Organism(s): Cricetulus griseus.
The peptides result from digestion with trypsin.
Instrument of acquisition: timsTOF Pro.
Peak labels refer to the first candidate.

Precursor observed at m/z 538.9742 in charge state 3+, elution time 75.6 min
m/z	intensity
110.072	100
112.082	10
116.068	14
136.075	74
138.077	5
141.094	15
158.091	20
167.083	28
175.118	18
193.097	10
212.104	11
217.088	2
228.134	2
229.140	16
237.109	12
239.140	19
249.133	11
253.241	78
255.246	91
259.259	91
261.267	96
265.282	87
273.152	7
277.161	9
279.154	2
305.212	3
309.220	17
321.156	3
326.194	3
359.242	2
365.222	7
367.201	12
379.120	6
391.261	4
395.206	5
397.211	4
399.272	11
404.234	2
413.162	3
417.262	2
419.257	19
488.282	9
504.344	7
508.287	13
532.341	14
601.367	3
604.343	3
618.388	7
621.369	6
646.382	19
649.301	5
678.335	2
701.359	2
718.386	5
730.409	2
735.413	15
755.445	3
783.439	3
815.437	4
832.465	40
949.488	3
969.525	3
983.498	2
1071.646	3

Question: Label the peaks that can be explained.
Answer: 110.072 [imm. H] | 136.075 [imm. Y] | 832.465 [y7] | 158.091 [y1-NH3] | 419.257 [b1] | 646.382 [b3] | 175.118 [y1] | 735.413 [y6] | 532.341 [b2] | 508.287 [y4] | 504.344 [a2] | 618.388 [a3] | 621.369 [y5] | 395.206 [y3] | 718.386 [y6-NH3] | 815.437 [y7-NH3] | 391.261 [a1] | 969.525 [y8] | 783.439 [b4] | 321.156 [y2-NH3] | 604.343 [y5-NH3] | 755.445 [a4] | 305.212 [cleaved tag]

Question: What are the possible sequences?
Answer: (+304.21)-NLNHPNIIGYR [99%]

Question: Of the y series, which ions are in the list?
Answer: y1, y3, y4, y5, y6, y7 and y8.

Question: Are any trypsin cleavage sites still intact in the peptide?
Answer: No.

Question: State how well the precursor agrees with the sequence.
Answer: Theory gives m/z 538.9727; the error is then +2.8 ppm.

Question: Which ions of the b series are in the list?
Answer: b1, b2, b3 and b4.